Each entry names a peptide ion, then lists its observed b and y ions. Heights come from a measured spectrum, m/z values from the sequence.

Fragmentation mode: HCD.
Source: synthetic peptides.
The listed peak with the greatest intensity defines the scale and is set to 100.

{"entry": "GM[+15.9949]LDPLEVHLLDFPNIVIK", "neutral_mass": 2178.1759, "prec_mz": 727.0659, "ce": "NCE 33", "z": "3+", "data": [[147.113,16,"y(1)"],[205.064,100,"b(2)"],[260.197,25,"y(2)"],[318.148,13,"b(3)"],[342.226,1,"y(6)++"],[359.265,13,"y(3)"],[433.175,7,"b(4)"],[472.349,3,"y(4)"],[586.392,2,"y(5)"],[654.887,12,"y(11)++"],[683.445,24,"y(6)"],[704.422,6,"y(12)++"],[768.943,4,"y(13)++"],[772.355,1,"b(7)"],[825.485,3,"y(14)++"],[830.513,30,"y(7)"],[854.424,2,"b(15)++"],[874.011,43,"y(15)++"],[931.525,11,"y(16)++"],[945.540,23,"y(8)"],[988.067,9,"y(17)++"],[1058.625,38,"y(9)"],[1171.708,30,"y(10)"],[1308.767,31,"y(11)"],[1407.836,8,"y(12)"],[1536.878,4,"y(13)"]]}

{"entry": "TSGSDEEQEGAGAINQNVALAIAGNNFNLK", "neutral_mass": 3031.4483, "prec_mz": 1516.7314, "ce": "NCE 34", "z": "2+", "data": [[147.113,14,"y(1)"],[260.197,9,"y(2)"],[374.240,26,"y(3)"],[448.167,9,"b(5)"],[521.308,19,"y(4)"],[635.351,20,"y(5)"],[749.394,13,"y(6)"],[806.416,50,"y(7)"],[834.311,13,"b(8)"],[877.453,100,"y(8)"],[990.537,45,"y(9)"],[1061.574,52,"y(10)"],[1174.658,25,"y(11)"],[1219.471,9,"b(13)"],[1245.695,40,"y(12)"],[1344.763,10,"y(13)"],[1458.806,15,"y(14)"],[1700.908,10,"y(16)"]]}

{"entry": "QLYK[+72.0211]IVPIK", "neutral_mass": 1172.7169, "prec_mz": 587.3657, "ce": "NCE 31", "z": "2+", "data": [[147.113,47,"y(1)"],[242.150,23,"b(2)"],[260.197,10,"y(2)"],[357.250,100,"y(3)"],[405.213,14,"b(3)"],[456.318,27,"y(4)"],[466.794,5,"y(7)++"],[569.402,23,"y(5)"],[605.329,5,"b(4)"],[718.413,3,"b(5)"],[769.518,20,"y(6)"],[817.482,8,"b(6)"],[932.582,25,"y(7)"],[1027.619,1,"b(8)"],[1045.666,4,"y(8)"]]}